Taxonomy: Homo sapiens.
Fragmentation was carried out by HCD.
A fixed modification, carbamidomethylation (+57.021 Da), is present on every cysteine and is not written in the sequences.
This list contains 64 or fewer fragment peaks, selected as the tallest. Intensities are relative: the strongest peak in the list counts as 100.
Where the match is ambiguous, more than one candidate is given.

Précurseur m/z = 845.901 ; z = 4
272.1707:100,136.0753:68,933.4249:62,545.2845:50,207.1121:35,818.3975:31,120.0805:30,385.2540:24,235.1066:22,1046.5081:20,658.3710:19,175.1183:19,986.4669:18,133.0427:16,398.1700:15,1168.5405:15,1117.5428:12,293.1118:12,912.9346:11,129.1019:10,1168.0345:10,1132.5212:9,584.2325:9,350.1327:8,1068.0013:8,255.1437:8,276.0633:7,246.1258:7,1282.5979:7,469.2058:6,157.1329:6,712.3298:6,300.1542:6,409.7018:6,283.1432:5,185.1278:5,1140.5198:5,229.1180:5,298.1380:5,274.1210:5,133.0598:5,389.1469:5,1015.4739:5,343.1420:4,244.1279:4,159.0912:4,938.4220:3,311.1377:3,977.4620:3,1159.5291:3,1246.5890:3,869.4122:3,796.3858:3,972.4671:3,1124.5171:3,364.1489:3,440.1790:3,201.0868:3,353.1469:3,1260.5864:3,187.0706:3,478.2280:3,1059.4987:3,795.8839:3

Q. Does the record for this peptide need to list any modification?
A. Modifications to report: none.

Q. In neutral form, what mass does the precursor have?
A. It is 3379.575 Da, since (m/z − 1.00728) × 4 gives that value.

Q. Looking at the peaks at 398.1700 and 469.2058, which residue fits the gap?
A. The two peaks differ by 71.0358; this matches alanine (A), residue mass 71.0371.

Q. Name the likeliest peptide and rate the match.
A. SFYADKPETTKEQLGEFYEALDCLCIPR
Probability: 99%
Other contenders: none

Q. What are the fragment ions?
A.
m/z 120.0805: Imm-F
m/z 133.0427: Imm-C(cam)
m/z 136.0753: Imm-Y
m/z 157.1329: internal AL-CO
m/z 175.1183: y1
m/z 185.1278: internal AL
m/z 187.0706: internal AD
m/z 201.0868: internal EA
m/z 207.1121: a2
m/z 229.1180: internal LD
m/z 235.1066: b2
m/z 244.1279: internal DK
m/z 246.1258: internal CL-CO
m/z 255.1437: y2-NH3
m/z 272.1707: y2
m/z 274.1210: internal CL
m/z 276.0633: internal DC
m/z 283.1432: internal FY-CO
m/z 293.1118: internal YE
m/z 300.1542: internal LGE
m/z 311.1377: internal FY
m/z 350.1327: internal YAD
m/z 364.1489: internal YEA
m/z 385.2540: y3
m/z 389.1469: internal LDC
m/z 398.1700: b3
m/z 409.7018: y6^2
m/z 440.1790: internal EFY
m/z 469.2058: b4
m/z 478.2280: internal YADK
m/z 545.2845: y4
m/z 584.2325: b5
m/z 658.3710: y5
m/z 712.3298: b6
m/z 818.3975: y6
m/z 912.9346: b16^2
m/z 933.4249: y7
m/z 938.4220: b8
m/z 977.4620: b17-H2O^2
m/z 986.4669: b17^2
m/z 1046.5081: y8
m/z 1068.0013: b18^2
m/z 1117.5428: y9
m/z 1132.5212: b19^2
m/z 1140.5198: b10
m/z 1159.5291: b20-NH3^2
m/z 1168.0345: b20^2
m/z 1168.5405: b20^2 iso1
m/z 1246.5890: y10

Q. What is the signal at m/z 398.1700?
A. m/z 398.1700: b3, the first 3 residues (SFY), charge 1+.